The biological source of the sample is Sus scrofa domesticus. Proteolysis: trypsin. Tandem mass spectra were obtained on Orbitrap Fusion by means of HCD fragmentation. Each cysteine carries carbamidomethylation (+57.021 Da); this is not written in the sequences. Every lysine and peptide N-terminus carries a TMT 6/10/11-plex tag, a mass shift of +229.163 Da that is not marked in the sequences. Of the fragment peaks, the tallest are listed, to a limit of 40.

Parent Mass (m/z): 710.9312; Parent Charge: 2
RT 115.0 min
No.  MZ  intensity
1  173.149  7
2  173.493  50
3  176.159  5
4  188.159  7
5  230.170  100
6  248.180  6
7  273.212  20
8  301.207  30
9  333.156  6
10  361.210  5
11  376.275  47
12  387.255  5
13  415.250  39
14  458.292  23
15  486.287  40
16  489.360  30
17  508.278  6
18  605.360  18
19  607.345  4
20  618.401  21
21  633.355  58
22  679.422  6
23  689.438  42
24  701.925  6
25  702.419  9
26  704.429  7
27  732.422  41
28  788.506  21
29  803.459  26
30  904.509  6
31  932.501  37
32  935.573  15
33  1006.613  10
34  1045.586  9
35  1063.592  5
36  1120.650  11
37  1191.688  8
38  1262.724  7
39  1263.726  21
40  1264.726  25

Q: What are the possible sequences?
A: ANAFVAELK
Estimated probability: 99%

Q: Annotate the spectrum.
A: tag ion at 230.170, a1 at 273.212, b1 at 301.207, internal-NAF at 333.156, y1 at 376.275, a2 at 387.255, b2 at 415.250, a3 at 458.292, b3 at 486.287, y2 at 489.360, a4 at 605.360, y3 at 618.401, b4 at 633.355, y4 at 689.438, precursor-H2O 2+ at 701.925, precursor-NH3 2+ at 702.419, a5 at 704.429, b5 at 732.422, y5 at 788.506, b6 at 803.459, a7 at 904.509, b7 at 932.501, y6 at 935.573, y7 at 1006.613, b8 at 1045.586, y8 at 1120.650

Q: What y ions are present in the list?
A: y1, y2, y3, y4, y5, y6, y7 and y8.

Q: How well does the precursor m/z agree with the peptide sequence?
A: Error -0.9 ppm vs. calculated m/z 710.9318.

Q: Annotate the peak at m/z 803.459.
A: Ion: b6. m/z: 803.459. Corresponds to the first 6 residues (ANAFVA), charge 1+.

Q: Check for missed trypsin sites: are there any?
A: Zero missed sites.